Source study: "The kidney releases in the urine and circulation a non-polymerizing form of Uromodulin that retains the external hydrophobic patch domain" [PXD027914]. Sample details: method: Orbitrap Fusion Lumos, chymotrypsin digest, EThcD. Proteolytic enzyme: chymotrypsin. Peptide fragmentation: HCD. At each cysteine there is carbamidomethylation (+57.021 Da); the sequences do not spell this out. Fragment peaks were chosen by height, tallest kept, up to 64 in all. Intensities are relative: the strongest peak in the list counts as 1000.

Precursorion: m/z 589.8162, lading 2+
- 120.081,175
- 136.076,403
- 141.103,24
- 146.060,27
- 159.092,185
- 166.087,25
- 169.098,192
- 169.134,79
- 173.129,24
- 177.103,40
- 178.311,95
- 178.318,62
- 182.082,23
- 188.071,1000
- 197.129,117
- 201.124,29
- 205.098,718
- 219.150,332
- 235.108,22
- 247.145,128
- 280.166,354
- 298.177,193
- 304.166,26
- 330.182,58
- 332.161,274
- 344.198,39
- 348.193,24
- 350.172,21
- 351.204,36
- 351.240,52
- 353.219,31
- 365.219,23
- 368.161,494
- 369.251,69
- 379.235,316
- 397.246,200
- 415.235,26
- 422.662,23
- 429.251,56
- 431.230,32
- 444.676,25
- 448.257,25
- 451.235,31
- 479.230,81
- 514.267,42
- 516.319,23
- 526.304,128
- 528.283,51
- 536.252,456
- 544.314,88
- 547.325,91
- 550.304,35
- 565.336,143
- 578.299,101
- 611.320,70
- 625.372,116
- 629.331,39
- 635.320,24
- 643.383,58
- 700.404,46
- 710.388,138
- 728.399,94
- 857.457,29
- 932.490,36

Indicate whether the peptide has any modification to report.
No modification to report.

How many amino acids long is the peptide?
Peptide length = 10 residues.

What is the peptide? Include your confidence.
FVPVTVPAYW (confidence 0.99)

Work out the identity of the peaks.
ion	m/z
F immonium	120.081
Y immonium	136.076
internal PA-CO	141.103
W immonium	159.092
internal PA	169.098
internal VP-CO	169.134
internal VT-CO	173.129
internal VP	197.129
internal VT	201.124
y1	205.098
a2	219.150
internal AY	235.108
b2	247.145
internal PVT-H2O	280.166
internal PVT	298.177
internal PAY	332.161
b3	344.198
y2	368.161
internal VPVT	397.246
internal VPAY	431.230
a5	516.319
b5-H2O	526.304
y4	536.252
b5	544.314
internal PVTVPA	565.336
b6-H2O	625.372
y5	635.320
b6	643.383
y8	932.490